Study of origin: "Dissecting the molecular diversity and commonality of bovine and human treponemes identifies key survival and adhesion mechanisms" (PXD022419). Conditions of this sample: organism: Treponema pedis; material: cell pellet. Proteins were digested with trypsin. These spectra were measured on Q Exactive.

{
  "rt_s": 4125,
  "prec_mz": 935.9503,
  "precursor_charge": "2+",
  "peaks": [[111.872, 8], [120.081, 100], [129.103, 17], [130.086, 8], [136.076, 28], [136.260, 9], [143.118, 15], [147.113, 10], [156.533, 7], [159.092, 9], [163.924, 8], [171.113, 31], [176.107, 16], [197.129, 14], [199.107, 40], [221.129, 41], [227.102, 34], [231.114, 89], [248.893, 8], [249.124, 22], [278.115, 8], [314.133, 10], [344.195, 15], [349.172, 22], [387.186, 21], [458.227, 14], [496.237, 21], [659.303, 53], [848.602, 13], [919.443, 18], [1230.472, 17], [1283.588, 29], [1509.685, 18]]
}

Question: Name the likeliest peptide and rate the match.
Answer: FTLPESYNFLYFSDK [99%]

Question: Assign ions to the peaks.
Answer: 120.08 (Imm-F); 129.10 (y1-H2O+); 130.09 (y1-NH3+); 136.08 (Imm-Y); 147.11 (y1+); 199.11 (int(PE-CO)); 221.13 (a2+); 227.10 (int(PE)); 231.11 (b2-H2O+); 249.12 (b2+); 278.12 (int(YN)); 314.13 (int(PES)); 344.20 (b3-H2O+); 349.17 (y3+); 496.24 (y4+); 659.30 (y5+); 919.44 (y7+); 1283.59 (y10+); 1509.69 (y12+)

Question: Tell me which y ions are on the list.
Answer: y1, y3, y4, y5, y7, y10 and y12.

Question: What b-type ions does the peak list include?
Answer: b2.

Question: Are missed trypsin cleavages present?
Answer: The peptide contains none.

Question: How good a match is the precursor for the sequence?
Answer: Calculated m/z: 935.9485; error: +1.9 ppm.